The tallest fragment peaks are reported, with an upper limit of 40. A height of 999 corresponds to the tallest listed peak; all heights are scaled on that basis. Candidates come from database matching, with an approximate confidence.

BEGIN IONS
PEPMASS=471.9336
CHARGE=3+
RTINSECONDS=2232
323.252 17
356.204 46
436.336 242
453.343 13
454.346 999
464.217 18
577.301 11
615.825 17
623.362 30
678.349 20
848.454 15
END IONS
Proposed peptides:
- ARQPLGLTIDMAK [high, 90%]
Mods: none | Molecular formula: C61H108N18O18S | Calculated monoisotopic mass: 1412.7810 Da | Intensity explained: 10% | Backbone bonds with an ion: 6 of 12 | Organism: Alicyclobacillus acidoterrestris
Fragment matches: b3 = 356.204, y4 = 464.217, y5 = 577.301, b6 = 623.362, y6 = 678.349, y8 = 848.454

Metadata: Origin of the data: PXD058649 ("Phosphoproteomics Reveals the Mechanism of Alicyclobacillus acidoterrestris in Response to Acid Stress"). Sample from Alicyclobacillus acidoterrestris. Recorded for this sample: material: cells; medium: AAM medium. Proteins were cut into peptides with trypsin. Acquired on Q Exactive HF with HCD.